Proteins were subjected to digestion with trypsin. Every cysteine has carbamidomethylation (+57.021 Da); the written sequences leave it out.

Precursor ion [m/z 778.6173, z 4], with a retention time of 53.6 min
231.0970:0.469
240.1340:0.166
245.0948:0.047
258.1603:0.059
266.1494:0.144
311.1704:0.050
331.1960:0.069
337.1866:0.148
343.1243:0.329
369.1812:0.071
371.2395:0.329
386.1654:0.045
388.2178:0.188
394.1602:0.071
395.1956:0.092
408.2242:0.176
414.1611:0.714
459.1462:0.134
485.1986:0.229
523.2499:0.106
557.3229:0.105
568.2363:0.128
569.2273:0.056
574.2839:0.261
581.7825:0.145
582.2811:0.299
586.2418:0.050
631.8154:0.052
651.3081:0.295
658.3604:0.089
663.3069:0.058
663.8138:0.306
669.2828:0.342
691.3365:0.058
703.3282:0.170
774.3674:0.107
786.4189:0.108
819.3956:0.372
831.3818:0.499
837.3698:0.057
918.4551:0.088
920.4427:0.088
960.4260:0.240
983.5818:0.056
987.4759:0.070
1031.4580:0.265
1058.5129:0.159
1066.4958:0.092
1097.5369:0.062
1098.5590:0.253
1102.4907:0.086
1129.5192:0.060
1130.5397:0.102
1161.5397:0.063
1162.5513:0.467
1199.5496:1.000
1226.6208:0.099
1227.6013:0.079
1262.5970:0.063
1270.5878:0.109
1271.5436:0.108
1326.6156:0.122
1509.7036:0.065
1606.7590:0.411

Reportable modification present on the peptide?
Yep: acetylation on the N-terminus.

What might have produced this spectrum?
(ac)-ADNAATTPAPPAEQQPPAAAPAAEGAEGEGPSK
Confidence: very strong
Not ruled out: -

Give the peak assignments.
1199.5496 is y13 | 414.1611 is b4 | 831.3818 is y9 | 1606.7590 is y18 | 669.2828 is b7-18 | 343.1243 is b3 | 651.3081 is int. PPAEQQ | 1031.4580 is y11 | 574.2839 is y6 | 960.4260 is y10 | 485.1986 is b5 | 388.2178 is y4 | 408.2242 is int. PPAAA | 703.3282 is y7 | 240.1340 is int. PAA | 337.1866 is int. APPA | 266.1494 is int. PAP | 568.2363 is b6-18 | 1270.5878 is y14 | 774.3674 is y8 | 523.2499 is int. PPAEQ | 1102.4907 is y12 | 331.1960 is y3 | 1509.7036 is y17 | 837.3698 is b9-18 | 586.2418 is b6 | 311.1704 is int. PAAA | 386.1654 is a4
Likely also present: TEYPM(ox)MQTWPVR (2+, m/z 777.86): 231.0970 is b2 | 371.2395 is y3 | 394.1602 is b3 | 658.3604 is y5 | 786.4189 is y6